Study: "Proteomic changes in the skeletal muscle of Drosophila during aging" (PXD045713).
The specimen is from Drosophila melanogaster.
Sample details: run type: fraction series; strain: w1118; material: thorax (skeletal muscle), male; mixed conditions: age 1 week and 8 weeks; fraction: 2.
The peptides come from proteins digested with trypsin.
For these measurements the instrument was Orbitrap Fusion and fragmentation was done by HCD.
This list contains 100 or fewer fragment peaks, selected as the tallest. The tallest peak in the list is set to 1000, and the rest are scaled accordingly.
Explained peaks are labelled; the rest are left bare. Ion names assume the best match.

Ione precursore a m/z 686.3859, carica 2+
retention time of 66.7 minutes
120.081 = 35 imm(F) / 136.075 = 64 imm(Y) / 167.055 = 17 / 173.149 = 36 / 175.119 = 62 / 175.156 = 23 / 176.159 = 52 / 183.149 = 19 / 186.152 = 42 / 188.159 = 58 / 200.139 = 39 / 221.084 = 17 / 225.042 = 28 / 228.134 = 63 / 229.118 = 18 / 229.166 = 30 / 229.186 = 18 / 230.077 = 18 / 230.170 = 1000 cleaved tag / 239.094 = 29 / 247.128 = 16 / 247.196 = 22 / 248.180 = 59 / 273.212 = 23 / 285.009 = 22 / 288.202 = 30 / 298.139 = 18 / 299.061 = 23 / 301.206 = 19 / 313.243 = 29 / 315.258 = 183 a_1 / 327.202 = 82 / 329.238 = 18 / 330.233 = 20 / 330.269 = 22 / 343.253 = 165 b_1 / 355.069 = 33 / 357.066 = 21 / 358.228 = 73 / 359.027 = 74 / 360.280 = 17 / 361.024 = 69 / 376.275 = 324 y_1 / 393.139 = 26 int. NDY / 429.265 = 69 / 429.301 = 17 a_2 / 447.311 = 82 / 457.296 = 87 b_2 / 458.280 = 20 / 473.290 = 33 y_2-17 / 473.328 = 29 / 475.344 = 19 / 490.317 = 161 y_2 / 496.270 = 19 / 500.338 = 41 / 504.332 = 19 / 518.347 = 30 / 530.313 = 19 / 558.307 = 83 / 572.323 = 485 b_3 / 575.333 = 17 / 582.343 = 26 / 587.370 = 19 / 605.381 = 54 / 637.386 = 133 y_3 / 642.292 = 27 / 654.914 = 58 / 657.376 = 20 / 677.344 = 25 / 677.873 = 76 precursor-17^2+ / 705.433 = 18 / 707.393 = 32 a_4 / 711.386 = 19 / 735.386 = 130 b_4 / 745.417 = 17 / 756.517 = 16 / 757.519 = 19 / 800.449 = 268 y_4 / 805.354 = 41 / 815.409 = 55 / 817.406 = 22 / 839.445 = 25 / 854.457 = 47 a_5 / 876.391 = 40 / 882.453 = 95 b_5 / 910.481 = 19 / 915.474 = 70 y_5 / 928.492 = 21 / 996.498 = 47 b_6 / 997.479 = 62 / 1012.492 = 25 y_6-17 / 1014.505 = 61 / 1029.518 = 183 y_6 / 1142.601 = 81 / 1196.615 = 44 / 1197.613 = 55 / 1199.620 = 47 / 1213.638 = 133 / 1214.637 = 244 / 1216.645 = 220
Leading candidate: (+229.16)-INDYFNK(+229.16)
Confidence: very strong, 99%
Could also be: none in contention
PTMs: a TMT 6/10/11-plex tag on the N-terminus and a TMT 6/10/11-plex tag on K7
Chemical formula: C58[13C]8H100N12[15N]2O17
Monoisotopic mass: 1370.7600 Da
Bonds covered: 6 of 6
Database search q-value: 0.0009
Precursor neutral mass: 1370.757 Da
Order not shown by the fragments: none